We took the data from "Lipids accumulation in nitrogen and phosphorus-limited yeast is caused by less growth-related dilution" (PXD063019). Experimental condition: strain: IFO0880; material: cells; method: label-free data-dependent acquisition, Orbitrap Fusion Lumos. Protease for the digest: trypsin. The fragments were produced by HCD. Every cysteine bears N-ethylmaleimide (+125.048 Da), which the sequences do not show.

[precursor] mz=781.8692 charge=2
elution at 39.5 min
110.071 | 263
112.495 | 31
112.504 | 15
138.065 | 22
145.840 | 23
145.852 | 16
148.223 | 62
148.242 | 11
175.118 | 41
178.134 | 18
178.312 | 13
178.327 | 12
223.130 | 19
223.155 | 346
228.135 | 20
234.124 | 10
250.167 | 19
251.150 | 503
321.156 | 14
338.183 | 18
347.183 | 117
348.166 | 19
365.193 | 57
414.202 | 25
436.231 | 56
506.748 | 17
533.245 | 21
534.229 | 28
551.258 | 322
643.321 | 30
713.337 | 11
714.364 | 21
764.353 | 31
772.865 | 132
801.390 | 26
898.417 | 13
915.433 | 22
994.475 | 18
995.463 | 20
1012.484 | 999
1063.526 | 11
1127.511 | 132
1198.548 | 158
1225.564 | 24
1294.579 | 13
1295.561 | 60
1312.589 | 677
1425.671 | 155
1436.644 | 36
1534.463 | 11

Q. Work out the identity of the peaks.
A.
175.118 → y1
338.183 → y2
643.321 → y5
714.364 → y6
801.390 → y7
915.433 → y8
1012.484 → y9
506.748 → y9²⁺
1127.511 → y10
1198.548 → y11
1312.589 → y12
1425.671 → y13
713.337 → y13²⁺
251.150 → b2
365.193 → b3
436.231 → b4
551.258 → b5
1225.564 → b12
321.156 → y2-NH3
994.475 → y9-H2O
995.463 → y9-NH3
1294.579 → y12-H2O
1295.561 → y12-NH3
347.183 → b3-H2O
348.166 → b3-NH3
533.245 → b5-H2O
534.229 → b5-NH3
223.155 → a2
772.865 → parent-H2O²⁺
228.135 → int(LN)
414.202 → int(LNAD)
110.071 → imm H

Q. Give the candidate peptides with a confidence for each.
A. HLNADPNSASAFYR
Conf.: near certain, 99%
Lower-ranked matches: n/a